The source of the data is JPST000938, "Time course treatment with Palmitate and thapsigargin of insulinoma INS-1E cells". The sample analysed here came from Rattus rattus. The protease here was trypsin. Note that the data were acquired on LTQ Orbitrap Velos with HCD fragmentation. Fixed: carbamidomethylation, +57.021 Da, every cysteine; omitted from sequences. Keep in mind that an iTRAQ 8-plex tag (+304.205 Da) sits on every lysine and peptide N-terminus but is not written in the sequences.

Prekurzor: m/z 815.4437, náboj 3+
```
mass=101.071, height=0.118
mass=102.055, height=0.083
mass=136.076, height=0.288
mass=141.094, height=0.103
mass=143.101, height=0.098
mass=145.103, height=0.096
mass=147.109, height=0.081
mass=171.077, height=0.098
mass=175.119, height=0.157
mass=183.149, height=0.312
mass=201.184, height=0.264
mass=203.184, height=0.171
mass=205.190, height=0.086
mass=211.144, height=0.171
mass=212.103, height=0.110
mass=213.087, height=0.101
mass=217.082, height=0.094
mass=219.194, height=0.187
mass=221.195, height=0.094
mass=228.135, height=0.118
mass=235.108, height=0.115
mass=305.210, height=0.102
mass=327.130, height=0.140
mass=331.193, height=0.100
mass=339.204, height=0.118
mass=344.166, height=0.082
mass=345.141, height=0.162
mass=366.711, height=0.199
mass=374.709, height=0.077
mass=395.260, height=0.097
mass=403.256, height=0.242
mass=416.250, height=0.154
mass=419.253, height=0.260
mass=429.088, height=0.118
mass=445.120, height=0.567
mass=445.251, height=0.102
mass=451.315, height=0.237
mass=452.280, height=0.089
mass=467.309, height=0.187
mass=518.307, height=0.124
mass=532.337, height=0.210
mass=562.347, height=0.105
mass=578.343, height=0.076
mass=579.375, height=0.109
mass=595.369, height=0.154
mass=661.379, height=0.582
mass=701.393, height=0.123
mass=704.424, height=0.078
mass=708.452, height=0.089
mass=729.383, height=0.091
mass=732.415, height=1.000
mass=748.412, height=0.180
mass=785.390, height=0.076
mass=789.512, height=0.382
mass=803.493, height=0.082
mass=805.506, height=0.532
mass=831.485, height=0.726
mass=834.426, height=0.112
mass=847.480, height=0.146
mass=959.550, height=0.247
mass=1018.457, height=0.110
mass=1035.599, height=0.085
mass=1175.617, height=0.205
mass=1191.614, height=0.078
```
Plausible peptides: {"NLEAVQTDFSTEP(+15.99)LQK": 0.35}
Neutral mass: 2443.309 Da
Fragment matches:
- immonium Q, 101.071
- immonium E, 102.055
- cleaved tag, 305.210
- int QTD-H2O, 327.130
- int QTD, 345.141
- y4 2+, 403.256
- b1, 419.253
- y1, 451.315
- y6 2+, 518.307
- b2, 532.337
- y2-NH3, 562.347
- y2, 579.375
- b3, 661.379
- a4, 704.424
- b4, 732.415
- a5, 803.493
- y4, 805.506
- b5, 831.485
- b6, 959.550
- y6, 1035.599
- b8, 1175.617